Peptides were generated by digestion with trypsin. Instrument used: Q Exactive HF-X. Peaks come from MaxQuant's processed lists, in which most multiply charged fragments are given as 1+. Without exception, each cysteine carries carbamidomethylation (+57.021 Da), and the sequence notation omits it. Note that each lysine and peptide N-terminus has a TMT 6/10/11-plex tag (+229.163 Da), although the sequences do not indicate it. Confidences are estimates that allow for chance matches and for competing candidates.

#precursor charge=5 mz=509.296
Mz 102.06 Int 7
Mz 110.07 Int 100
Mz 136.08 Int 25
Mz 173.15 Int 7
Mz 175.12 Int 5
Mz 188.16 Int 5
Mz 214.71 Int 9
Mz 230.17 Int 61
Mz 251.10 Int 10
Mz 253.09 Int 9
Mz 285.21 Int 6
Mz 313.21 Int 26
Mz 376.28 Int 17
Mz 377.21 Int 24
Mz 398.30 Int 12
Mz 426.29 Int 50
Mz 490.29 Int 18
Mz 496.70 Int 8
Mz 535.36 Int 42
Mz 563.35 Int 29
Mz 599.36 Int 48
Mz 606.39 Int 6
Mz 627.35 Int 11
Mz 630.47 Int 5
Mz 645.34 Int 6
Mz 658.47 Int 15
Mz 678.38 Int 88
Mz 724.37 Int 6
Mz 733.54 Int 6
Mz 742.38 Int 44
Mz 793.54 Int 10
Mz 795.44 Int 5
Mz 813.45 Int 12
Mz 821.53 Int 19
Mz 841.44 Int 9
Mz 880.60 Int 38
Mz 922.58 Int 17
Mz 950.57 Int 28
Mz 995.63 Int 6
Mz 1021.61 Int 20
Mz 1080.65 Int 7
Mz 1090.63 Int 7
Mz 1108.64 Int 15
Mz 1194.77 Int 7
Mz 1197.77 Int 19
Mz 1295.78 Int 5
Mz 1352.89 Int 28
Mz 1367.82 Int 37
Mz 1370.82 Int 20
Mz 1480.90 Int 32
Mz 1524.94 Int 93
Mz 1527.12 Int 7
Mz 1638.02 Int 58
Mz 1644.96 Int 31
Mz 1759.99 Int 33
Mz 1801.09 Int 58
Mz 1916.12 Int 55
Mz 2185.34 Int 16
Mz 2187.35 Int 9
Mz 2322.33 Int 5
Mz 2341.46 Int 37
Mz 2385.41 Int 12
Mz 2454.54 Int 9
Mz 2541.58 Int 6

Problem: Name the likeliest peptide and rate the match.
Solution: M[Oxidation]LHDYIGDKDFKK
Reliability: confident
Competing matches: none

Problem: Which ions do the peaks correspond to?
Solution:
m/z 110.07: H immonium
m/z 136.08: Y immonium
m/z 230.17: tag ion
m/z 253.09: int. HD
m/z 376.28: y1
m/z 377.21: b1
m/z 426.29: b2-CH4SO
m/z 490.29: b2
m/z 563.35: b3-CH4SO
m/z 599.36: a3
m/z 627.35: b3
m/z 645.34: int. GDKD
m/z 678.38: b4-CH4SO
m/z 724.37: b4-H2O
m/z 733.54: y2
m/z 742.38: b4
m/z 841.44: b5-CH4SO
m/z 880.60: y3
m/z 995.63: y4
m/z 1352.89: y5
m/z 1524.94: y7
m/z 1638.02: y8
m/z 1801.09: y9
m/z 1916.12: y10